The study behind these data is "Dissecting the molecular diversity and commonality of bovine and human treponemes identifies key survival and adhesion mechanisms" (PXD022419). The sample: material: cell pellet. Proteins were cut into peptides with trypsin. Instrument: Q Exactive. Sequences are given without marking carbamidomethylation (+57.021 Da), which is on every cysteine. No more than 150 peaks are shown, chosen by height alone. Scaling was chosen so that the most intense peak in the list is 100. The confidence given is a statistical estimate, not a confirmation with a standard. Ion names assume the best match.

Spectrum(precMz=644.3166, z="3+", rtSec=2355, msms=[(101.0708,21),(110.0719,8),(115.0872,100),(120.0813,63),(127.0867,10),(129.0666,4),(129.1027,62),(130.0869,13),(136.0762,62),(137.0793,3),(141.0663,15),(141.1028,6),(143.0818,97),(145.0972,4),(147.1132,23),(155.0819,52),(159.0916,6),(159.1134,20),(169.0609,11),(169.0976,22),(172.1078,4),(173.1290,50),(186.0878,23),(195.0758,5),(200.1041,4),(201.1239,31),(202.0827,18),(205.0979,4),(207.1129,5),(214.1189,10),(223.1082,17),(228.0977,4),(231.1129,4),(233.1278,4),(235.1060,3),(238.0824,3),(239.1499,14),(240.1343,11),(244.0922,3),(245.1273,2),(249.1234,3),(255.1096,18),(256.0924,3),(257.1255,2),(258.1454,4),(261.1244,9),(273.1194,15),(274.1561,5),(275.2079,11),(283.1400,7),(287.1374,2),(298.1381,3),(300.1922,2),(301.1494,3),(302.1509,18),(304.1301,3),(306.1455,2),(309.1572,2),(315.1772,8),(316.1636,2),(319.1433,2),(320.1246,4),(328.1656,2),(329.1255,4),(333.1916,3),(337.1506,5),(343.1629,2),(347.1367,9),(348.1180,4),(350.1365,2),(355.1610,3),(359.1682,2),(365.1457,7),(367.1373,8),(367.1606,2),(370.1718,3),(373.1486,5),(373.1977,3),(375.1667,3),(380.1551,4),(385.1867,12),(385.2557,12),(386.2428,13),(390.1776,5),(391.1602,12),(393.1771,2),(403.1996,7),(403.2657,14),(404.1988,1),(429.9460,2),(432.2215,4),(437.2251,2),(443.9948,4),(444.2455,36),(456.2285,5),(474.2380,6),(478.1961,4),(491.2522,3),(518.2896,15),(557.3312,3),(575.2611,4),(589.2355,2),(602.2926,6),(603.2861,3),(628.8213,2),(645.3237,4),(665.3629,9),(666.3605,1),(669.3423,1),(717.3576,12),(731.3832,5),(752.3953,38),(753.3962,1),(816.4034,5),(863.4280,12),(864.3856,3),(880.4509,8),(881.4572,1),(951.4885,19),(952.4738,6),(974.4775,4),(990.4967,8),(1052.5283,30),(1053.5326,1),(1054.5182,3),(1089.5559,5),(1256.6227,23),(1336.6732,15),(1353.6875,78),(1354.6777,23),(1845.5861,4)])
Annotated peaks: 101.0708 [immonium Q] | 115.0872 [a2+] | 120.0813 [immonium F] | 127.0867 [int. PG-CO] | 129.1027 [y1-H2O+] | 130.0869 [y1-NH3+] | 136.0762 [immonium Y] | 137.0793 [immonium Y M+1] | 143.0818 [b2+] | 147.1132 [y1+] | 155.0819 [int. PG] | 172.1078 [int. AQ-CO] | 186.0878 [int. AN] | 200.1041 [int. AQ] | 202.0827 [int. NS] | 205.0979 [int. GF] | 207.1129 [int. SF-CO] | 214.1189 [b3+] | 231.1129 [int. FT-H2O] | 233.1278 [int. YP-CO] | 235.1060 [int. SF] | 244.0922 [int. DQ] | 249.1234 [int. FT] | 255.1096 [int. ANS-H2O] | 257.1255 [int. AAN] | 261.1244 [int. YP] | 273.1194 [int. ANS] | 275.2079 [y2+] | 283.1400 [int. TAQ-H2O] | 287.1374 [int. AQS] | 301.1494 [int. TAQ] | 302.1509 [int. PGF] | 306.1455 [int. GFT] | 328.1656 [b4+] | 347.1367 [int. NSY-H2O] | 350.1365 [int. SFD] | 365.1457 [int. NSY] | 385.2557 [y3-H2O+] | 386.2428 [y3-NH3+] | 391.1602 [int. FDQ] | 403.1996 [int. PGFT] | 403.2657 [y3+] | 404.1988 [int. PGFT M+1] | 432.2215 [y7-NH3++] | 474.2380 [int. PGFTA] | 478.1961 [int. QSFD] | 518.2896 [y4+] | 602.2926 [int. PGFTAQ] | 628.8213 [y11++] | 665.3629 [y5+] | 666.3605 [y5+ M+1] | 752.3953 [y6+] | 753.3962 [y6+ M+1] | 863.4280 [y7-NH3+] | 880.4509 [y7+] | 881.4572 [y7+ M+1] | 951.4885 [y8+] | 1052.5283 [y9+] | 1053.5326 [y9+ M+1] | 1256.6227 [y11+] | 1353.6875 [y12+]
Proposed peptide: AAANSYPGFTAQSFDQKK 95%
Mods: none; Theoretical neutral mass: 1929.9221 Da; Precursor mass error: +3.0 ppm; Protein: Bacterial repeat domain-containing protein (HMPREF9195_01529, A0AA87TEI9); Measured neutral mass: 1929.928 Da